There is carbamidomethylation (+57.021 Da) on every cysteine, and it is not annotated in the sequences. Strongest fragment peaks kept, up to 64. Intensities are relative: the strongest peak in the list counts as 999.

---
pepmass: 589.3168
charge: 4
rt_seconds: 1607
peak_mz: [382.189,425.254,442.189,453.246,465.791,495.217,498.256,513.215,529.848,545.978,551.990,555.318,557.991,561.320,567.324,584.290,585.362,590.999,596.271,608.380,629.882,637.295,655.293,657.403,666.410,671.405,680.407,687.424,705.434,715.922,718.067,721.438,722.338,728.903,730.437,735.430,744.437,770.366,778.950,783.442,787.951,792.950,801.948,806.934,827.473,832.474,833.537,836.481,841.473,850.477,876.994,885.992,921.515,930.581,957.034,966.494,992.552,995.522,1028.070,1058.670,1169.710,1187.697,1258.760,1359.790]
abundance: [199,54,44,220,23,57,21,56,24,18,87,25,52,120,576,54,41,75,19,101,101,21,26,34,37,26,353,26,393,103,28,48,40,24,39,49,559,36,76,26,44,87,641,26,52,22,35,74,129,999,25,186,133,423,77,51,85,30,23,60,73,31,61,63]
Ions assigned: 608.38 (y6), 705.43 (y7), 833.54 (y8), 930.58 (y9), 465.79 (y9^2), 1058.67 (y10), 529.85 (y10^2), 1258.76 (y12), 629.88 (y12^2), 1359.79 (y13), 680.41 (y13^2), 715.92 (y14^2), 744.44 (y15^2), 801.95 (y16^2), 850.48 (y17^2), 567.32 (y17^3), 885.99 (y18^2), 591.00 (y18^3), 921.52 (y19^2), 957.03 (y20^2), 992.55 (y21^2), 1028.07 (y22^2), 718.07 (y23^3), 442.19 (b5), 1169.71 (y11-18), 585.36 (y11-18^2), 671.41 (y13-18^2), 735.43 (y15-18^2), 792.95 (y16-18^2), 841.47 (y17-18^2), 876.99 (y18-18^2), 495.22 (b6-18), 637.30 (b8-18), 453.25 (int PAAAAA)
Best match: DSPAAAAAPDGATAT[Formyl]KPKPPPIGPK
P(correct): 85%
Alternative assignments: other (15%)
Mods: formylation on T15; Precursor error: +4.4 ppm; Bonds covered: 17 of 24; Observed mass: 2353.238 Da; Residues the ladder does not order: D1-S2, A14-T15, P20-K25

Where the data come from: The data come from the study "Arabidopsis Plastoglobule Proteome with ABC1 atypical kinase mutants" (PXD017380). Taxonomy: Arabidopsis thaliana. Conditions of this sample: strain: Col-0; time: 2.5 weeks growth; medium: soil, 16 hour photoperiod. The enzyme used for digestion was trypsin. Data acquired on Q Exactive.